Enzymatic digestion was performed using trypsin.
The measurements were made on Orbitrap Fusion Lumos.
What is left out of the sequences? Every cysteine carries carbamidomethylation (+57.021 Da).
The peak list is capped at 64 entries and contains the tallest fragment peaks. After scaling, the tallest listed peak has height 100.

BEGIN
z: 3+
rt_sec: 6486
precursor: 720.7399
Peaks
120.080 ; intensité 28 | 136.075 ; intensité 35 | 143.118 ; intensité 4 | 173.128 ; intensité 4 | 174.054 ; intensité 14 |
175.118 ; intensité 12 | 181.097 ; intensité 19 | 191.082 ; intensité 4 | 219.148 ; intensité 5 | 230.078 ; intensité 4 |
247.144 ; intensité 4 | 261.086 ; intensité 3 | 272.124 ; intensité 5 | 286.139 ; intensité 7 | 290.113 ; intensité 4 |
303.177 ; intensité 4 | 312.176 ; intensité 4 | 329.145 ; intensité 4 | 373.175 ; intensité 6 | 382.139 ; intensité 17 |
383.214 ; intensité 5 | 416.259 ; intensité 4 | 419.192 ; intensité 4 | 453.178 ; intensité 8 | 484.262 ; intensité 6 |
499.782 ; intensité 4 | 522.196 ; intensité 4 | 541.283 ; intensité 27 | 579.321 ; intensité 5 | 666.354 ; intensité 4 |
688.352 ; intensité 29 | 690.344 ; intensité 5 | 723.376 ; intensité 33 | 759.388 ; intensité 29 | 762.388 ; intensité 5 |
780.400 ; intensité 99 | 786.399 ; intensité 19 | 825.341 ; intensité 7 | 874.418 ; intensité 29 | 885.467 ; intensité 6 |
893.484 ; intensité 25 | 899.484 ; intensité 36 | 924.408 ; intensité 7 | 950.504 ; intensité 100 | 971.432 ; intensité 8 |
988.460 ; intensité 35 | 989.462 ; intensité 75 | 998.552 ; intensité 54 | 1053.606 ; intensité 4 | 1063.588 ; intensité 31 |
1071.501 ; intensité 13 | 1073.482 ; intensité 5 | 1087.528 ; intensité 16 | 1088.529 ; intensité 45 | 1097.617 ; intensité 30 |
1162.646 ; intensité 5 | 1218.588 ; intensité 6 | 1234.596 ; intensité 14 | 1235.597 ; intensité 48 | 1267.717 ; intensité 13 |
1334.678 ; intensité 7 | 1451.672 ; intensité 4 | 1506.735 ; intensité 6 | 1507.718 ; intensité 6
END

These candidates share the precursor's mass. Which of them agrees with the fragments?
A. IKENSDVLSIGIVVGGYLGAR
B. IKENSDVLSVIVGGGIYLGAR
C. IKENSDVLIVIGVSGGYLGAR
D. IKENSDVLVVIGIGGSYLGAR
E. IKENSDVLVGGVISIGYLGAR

D
Match counts for b and y ions: 6 for A, 6 for B, 7 for C, 17 for D and 9 for E.

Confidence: 99%
Peak identities:
175.118: y1
303.177: y3
416.259: y4
579.321: y5
666.354: y6
723.376: y7
780.400: y8
893.484: y9
950.504: y10
1063.588: y11
1162.646: y12
786.399: b7
899.484: b8
998.552: b9
499.782: b9^2
1097.617: b10
1267.717: b12
762.388: y8-18
136.075: imm(Y)